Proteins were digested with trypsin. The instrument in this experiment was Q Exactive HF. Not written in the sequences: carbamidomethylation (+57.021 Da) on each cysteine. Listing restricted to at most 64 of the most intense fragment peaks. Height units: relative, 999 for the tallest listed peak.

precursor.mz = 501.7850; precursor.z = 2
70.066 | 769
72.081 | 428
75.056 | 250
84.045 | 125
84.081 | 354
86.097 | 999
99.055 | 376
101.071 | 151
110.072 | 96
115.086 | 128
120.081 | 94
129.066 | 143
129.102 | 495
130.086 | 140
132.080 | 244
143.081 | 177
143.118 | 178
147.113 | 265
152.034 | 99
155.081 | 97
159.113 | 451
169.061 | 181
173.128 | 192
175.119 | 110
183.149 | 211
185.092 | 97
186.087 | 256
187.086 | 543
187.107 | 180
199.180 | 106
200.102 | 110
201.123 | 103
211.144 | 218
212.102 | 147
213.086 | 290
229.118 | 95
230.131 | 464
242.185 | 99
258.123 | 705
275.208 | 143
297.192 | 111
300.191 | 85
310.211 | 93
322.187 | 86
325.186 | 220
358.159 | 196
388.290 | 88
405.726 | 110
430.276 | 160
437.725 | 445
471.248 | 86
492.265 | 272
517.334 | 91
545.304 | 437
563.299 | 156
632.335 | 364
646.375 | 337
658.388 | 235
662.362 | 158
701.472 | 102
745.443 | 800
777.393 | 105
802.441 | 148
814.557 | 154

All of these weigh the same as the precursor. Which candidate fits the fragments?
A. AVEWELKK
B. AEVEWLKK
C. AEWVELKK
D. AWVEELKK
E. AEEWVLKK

Choose D, AWVEELKK.

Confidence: high, 99%
Fragment assignments:
ion	m/z
Imm-L/I	86.097
y6+	745.443
b2+	258.123
y1-H2O+	129.102
a2+	230.131
Imm-V	72.081
Imm-K-NH3	84.081
y5+	646.375
y1+	147.113
internal VEE	358.159
y2+	275.208
y1-NH3+	130.086
Imm-E-H2O	84.045
y4+	517.334
y3+	388.290